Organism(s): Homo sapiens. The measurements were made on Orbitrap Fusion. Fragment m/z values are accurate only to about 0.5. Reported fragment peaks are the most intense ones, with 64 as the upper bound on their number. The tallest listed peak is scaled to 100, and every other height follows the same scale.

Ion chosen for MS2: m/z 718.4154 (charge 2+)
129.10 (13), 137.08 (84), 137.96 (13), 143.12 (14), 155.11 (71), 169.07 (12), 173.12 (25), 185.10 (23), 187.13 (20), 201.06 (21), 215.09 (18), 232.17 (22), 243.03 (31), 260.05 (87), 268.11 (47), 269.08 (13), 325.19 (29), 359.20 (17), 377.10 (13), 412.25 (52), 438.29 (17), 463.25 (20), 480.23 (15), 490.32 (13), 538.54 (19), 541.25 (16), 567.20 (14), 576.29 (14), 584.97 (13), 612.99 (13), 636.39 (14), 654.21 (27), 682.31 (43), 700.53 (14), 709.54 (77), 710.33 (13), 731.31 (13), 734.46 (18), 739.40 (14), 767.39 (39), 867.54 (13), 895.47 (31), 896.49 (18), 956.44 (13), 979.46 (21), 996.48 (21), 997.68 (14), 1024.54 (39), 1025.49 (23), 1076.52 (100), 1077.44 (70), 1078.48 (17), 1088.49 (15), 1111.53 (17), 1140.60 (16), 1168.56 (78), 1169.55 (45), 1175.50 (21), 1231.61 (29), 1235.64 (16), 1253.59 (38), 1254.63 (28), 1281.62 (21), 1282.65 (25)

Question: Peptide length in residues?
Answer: The peptide is 13 residues long.

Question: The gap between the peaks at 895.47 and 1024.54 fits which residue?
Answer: It works out to 129.07, which fits glutamate (E) (residue mass 129.04).

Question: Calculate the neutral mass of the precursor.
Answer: 1434.816 Da, which is the difference m/z − 1.00728 multiplied by 2.

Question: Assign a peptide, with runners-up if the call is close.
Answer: R[Label:13C(6)15N(4)]LTVSSLQESGLK[Label:13C(6)15N(2)]
Confidence in the match: 0.99

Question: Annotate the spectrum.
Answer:
- 155.11: y1
- 268.11: y2
- 325.19: y3
- 412.25: y4
- 541.25: y5
- 956.44: y9
- 480.23: b4
- 567.20: b5
- 654.21: b6
- 767.39: b7
- 895.47: b8
- 1024.54: b9
- 1111.53: b10
- 1168.56: b11
- 584.97: b11^2
- 1281.62: b12
- 137.08: y1-H2O
- 463.25: b4-NH3
- 636.39: b6-H2O
- 739.40: a7
- 996.48: a9
- 1140.60: a11
- 709.54: precursor-H2O^2
- 896.49: b8 isotope
- 1025.49: b9 isotope
- 1169.55: b11 isotope

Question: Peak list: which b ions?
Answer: b4, b5, b6, b7, b8, b9, b10, b11 and b12.

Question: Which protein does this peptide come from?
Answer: Filamin-A (FLNA, P21333), residues 2334 to 2346.

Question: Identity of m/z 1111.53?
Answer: You are looking at b10 at m/z 1111.53, which corresponds to the first 10 residues (RLTVSSLQES), charge 1+.